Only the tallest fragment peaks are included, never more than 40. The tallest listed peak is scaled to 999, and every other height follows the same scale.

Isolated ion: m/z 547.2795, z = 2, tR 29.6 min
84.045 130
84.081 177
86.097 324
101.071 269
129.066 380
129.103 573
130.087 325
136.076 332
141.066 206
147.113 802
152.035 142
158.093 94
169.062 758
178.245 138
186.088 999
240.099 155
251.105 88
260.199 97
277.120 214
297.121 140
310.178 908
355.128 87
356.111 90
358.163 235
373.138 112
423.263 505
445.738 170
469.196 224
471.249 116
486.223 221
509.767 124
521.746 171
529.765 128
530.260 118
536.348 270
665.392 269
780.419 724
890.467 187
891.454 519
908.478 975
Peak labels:
m/z 84.045: E-H2O immonium
m/z 84.081: K-NH3 immonium
m/z 86.097: L/I immonium
m/z 101.071: Q immonium
m/z 129.103: y1-H2O
m/z 130.087: y1-NH3
m/z 136.076: Y immonium
m/z 147.113: y1
m/z 158.093: a2
m/z 169.062: b2-NH3
m/z 186.088: b2
m/z 297.121: b3-NH3
m/z 310.178: y2
m/z 355.128: internal QDE-H2O
m/z 358.163: internal DEL
m/z 373.138: internal QDE
m/z 423.263: y3
m/z 445.738: y7-H2O^2+
m/z 471.249: internal DELL
m/z 486.223: internal QDEL
m/z 509.767: y8-H2O^2+
m/z 536.348: y4
m/z 665.392: y5
m/z 780.419: y6
m/z 890.467: y7-H2O
m/z 891.454: y7-NH3
m/z 908.478: y7
ID: GQQDELLYK, probability 99%
Error: -0.6 ppm
Explained intensity: 83%
Bonds covered: 7 of 8
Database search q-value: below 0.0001
Neutral mass: 1092.544 Da

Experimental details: Species of origin: Prevotella intermedia ATCC 25611 = DSM 20706. Proteolytic enzyme: trypsin. The instrument was Orbitrap Fusion Lumos.